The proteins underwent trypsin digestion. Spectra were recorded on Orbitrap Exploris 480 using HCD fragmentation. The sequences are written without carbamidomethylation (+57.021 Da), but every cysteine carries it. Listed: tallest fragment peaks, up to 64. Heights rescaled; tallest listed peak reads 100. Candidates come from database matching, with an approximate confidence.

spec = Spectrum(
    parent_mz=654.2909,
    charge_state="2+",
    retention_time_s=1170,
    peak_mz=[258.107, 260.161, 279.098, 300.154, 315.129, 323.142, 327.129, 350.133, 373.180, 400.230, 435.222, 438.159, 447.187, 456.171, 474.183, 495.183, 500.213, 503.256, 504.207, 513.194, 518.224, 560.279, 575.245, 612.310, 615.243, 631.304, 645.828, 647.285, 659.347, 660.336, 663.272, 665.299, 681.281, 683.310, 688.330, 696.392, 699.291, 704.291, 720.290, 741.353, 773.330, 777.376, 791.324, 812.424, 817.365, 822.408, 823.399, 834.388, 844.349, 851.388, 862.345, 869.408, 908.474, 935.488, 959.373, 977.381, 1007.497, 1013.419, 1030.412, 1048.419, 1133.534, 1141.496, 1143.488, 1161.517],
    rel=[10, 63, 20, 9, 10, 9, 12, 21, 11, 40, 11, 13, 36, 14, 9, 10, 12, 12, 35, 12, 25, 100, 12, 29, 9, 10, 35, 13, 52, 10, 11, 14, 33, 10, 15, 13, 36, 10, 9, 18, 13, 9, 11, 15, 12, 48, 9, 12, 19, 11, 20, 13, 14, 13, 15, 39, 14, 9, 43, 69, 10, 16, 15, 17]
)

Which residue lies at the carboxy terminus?
That is glutamine (Q).

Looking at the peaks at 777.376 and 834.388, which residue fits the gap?
Subtraction gives 57.012, which matches the residue mass of glycine (G) (57.021).

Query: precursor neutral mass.
(m/z − 1.00728) × 2 = 1306.567 Da.

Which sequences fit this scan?
EGASEGPAYDAIQ [very high]

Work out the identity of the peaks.
  1048.419 b11
  260.161 y2
  1030.412 b11-H2O
  977.381 b10
  699.291 b8
  447.187 PAYD internal
  681.281 b8-H2O
  518.224 PAYDA internal
  350.133 AYD internal
  862.345 b9
  844.349 b9-H2O
  1161.517 b12
  959.373 b10-H2O
  1143.488 b12-H2O
  456.171 b5-H2O
  817.365 y8-NH3
  513.194 b6-H2O
  327.129 b4-H2O
  834.388 y8
  631.304 PAYDAI internal
  258.107 b3
  474.183 b5
  300.154 DAI internal
  777.376 y7
Likely interfering peptide: NAHSATTWSGQYVGGAEAR (3+), giving y5 503.256, y6 560.279, y7 659.347, b7 683.310, y8 822.408, b11 1141.496